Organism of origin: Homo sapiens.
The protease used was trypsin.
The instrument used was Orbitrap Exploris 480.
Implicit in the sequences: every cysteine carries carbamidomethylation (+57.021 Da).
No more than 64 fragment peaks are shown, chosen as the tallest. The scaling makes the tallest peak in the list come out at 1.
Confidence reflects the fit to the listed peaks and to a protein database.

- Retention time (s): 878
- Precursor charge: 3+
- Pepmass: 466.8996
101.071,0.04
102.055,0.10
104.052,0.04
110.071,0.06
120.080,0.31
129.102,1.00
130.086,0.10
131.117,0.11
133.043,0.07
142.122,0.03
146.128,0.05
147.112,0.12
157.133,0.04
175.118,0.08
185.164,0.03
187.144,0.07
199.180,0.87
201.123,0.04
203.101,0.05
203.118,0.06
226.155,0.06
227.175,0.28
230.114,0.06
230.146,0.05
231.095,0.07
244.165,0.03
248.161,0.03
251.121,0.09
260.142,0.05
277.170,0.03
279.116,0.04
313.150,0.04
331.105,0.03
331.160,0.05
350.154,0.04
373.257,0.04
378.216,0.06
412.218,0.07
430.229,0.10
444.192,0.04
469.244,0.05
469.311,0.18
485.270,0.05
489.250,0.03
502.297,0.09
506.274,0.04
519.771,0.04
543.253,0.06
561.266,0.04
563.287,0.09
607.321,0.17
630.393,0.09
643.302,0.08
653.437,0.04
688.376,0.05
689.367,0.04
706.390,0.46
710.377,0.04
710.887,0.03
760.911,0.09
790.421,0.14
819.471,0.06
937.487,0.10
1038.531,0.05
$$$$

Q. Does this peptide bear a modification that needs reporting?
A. No, nothing to report.

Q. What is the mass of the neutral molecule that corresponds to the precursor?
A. The calculation (m/z − 1.00728) × 3 returns 1397.677 Da.

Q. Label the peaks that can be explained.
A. 175.118 y1 +R, 373.257 y3 +VV, 502.297 y4 +E, 630.393 y5 +K, 790.421 y6 +C, 937.487 y7 +F, 469.244 y7^2, 1038.531 y8 +T, 519.771 y8^2, 563.287 y9^2 +S, 643.302 y10^2 +C, 485.270 y4-17, 444.192 b4-18, 102.055 immonium E, 120.080 immonium F, 133.043 immonium C(cam)

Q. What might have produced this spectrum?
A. LCSTFCKEVVR
Estimated probability: 99%
Not ruled out: none in contention

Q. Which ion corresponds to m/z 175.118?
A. What appears at m/z 175.118 is y1, namely the last residue (R), charge 1+.

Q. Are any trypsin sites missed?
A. Total missed: 1 (after K7).

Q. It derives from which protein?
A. Alpha-S2-casein (CSN1S2, P02663, Bos taurus), residues 50 to 60.

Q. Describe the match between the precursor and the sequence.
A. m/z (calc) = 466.9005; error = -1.8 ppm.